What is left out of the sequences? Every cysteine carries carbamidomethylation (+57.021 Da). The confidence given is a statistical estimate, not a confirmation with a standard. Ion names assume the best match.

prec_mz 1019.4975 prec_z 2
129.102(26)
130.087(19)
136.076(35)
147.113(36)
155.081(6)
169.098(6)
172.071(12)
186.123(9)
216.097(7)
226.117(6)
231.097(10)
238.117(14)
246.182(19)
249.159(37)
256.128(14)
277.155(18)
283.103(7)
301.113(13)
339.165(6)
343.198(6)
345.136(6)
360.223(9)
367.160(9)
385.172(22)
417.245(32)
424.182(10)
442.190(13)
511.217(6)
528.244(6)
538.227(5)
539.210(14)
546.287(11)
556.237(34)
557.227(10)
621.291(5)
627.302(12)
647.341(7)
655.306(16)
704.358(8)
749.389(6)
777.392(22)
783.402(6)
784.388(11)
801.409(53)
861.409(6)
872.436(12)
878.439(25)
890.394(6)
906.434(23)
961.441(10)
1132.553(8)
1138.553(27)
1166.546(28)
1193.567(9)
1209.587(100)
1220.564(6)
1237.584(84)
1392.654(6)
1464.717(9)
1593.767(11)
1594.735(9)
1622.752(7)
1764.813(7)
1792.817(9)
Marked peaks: 129.102 is y1-H2O, 130.087 is y1-NH3, 136.076 is imm. Y, 147.113 is y1, 155.081 is int(PG), 169.098 is int(AP), 172.071 is int(GN), 216.097 is int(TN), 226.117 is int(APG), 231.097 is int(TE), 238.117 is int(PGT-H2O), 246.182 is y2, 249.159 is a2, 256.128 is int(PGT), 277.155 is b2, 283.103 is int(EGN-H2O), 301.113 is int(EGN), 343.198 is y3-NH3, 360.223 is y3, 385.172 is int(PGTE), 417.245 is y4, 442.190 is int(PGTEG), 546.287 is y5, 556.237 is int(PGTEGN), 621.291 is b5, 647.341 is y6, 704.358 is y7, 749.389 is a6, 777.392 is b6, 783.402 is y8-H2O, 784.388 is y8-NH3, 801.409 is y8, 878.439 is a7, 906.434 is b7, 1132.553 is y11, 1138.553 is a9, 1166.546 is b9, 1209.587 is a10, 1220.564 is b10-NH3, 1237.584 is b10, 1764.813 is a16, 1792.817 is b16
Proposed peptide: YLTNEREPYAPGTEGNVK, high
Mods: none
Calculated monoisotopic mass: 2036.9803 Da
Matched intensity: 81%
Stretches of unproven order: Y1-L2, T3-E5, P8-Y9

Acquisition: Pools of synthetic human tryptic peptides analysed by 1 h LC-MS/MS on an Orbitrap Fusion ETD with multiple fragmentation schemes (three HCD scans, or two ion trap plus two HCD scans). Conditions of this sample: run type: standard. The spectra were recorded with HCD fragmentation. No biological sample was used; the peptides were synthesised.